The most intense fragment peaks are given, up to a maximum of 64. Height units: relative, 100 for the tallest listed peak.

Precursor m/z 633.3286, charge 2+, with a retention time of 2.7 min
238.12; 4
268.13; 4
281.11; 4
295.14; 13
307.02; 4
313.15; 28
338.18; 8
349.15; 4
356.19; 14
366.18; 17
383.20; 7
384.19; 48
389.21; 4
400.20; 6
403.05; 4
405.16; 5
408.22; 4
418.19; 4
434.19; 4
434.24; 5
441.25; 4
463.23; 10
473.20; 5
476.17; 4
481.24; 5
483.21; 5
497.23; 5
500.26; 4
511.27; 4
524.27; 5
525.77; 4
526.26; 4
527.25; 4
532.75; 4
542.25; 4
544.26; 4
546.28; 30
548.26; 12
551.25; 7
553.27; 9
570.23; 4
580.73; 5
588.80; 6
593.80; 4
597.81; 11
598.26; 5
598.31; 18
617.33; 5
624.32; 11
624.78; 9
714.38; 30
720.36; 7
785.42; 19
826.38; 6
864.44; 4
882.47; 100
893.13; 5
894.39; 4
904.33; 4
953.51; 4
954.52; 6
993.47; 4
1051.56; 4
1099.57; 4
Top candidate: APGSAPAPAPASGSK
P(correct): 99%
Other possibilities: none found
Modifications: none
Formula: C54H88N16O19
Mass error: +1.2 ppm
Explained intensity: 61%
Bonds covered: 7 of 14
Protein: Uncharacterized protein (CHGG_04306, Q2H1P0)
Taxon: Chaetomium globosum
Observed mass: 1264.643 Da
Stretches of unproven order: P2-S4, P10-K15
Identified fragments:
546.28	y(6)
617.33	y(7)
714.38	y(8)
785.42	y(9)
882.47	y(10)
953.51	y(11)
597.81	y(14)(2+)
313.15	b(4)
384.19	b(5)
481.24	b(6)
720.36	b(9)
864.44	y(10)-H2O
588.80	y(14)-H2O(2+)
295.14	b(4)-H2O
366.18	b(5)-H2O
463.23	b(6)-H2O
356.19	a(5)
624.32	precursor-H2O(2+)
434.24	internal PAPAP

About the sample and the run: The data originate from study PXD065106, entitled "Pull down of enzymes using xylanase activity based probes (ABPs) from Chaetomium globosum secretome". The specimen is from Chaetomium globosum. Sample details: material: secretome; medium: Mandels medium with 10 g/L arabinoxylan; extract: streptavidin bead pull-down, tryptic digest. Digest: trypsin. The data come from timsTOF HT.